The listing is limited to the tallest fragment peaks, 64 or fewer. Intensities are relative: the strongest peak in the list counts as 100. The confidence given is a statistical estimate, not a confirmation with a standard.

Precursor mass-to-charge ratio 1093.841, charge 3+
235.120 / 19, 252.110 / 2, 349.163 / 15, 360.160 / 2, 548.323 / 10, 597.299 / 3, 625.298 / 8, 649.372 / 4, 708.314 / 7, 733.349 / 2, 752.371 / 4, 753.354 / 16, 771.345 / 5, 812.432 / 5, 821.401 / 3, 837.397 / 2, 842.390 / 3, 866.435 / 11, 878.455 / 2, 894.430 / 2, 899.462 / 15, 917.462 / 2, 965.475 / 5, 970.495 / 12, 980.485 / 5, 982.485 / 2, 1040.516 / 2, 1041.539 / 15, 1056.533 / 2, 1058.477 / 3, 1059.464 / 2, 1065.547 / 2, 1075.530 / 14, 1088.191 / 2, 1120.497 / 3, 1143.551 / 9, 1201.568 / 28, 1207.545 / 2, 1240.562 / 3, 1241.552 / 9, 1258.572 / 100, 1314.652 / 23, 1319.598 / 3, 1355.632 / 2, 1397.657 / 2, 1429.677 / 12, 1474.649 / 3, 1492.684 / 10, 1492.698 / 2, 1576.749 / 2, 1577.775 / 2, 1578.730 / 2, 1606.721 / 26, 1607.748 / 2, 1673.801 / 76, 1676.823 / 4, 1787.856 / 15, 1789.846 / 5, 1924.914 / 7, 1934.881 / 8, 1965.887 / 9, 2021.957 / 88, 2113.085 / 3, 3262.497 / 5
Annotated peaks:
b11: 1258.57
y17: 2021.96
y14: 1673.80
y10: 1201.57
b14: 1606.72
y11: 1314.65
int. PH: 235.12
b7: 753.35
y15: 1787.86
y7: 899.46
y9: 1041.54
int. PHN: 349.16
y12: 1429.68
y8: 970.50
b8: 866.44
y4: 548.32
b13: 1492.68
b11-NH3: 1241.55
b10: 1143.55
b17: 1965.89
b6: 625.30
y16: 1924.91
int. PHNPFD: 708.31
b9: 980.49
y6: 812.43
y5: 649.37
b11-H2O: 1240.56
a6: 597.30
y22-NH3++: 1319.60
b13-H2O: 1474.65
y14++: 837.40
b12: 1355.63
a14: 1578.73
y13: 1576.75
y15++: 894.43
int. HN: 252.11
y20++: 1207.55
Candidate: SLTDAHQLNYDPHNPFDIC[Carbamidomethyl]AASYTPLYR - 0.99
Mods: carbamidomethylation on C19
Elemental formula: C146H211N39O46S
Theoretical neutral mass: 3278.5091 Da
Bonds covered: 19 of 27
Protein: Coatomer subunit alpha (copa, Q6DRK5)
Residues: 1151-1178
Taxon: Danio rerio
Precursor neutral mass: 3278.501 Da
Residues the ladder does not order: S1-H6, P25-R28

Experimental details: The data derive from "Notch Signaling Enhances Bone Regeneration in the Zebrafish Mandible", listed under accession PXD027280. The analysed material came from Danio rerio. Sample conditions: material: regenerating mandible tissue. Proteins were digested with trypsin. Which instrument? Q Exactive HF. Fragments with a clear isotope pattern were recalculated as singly charged ions.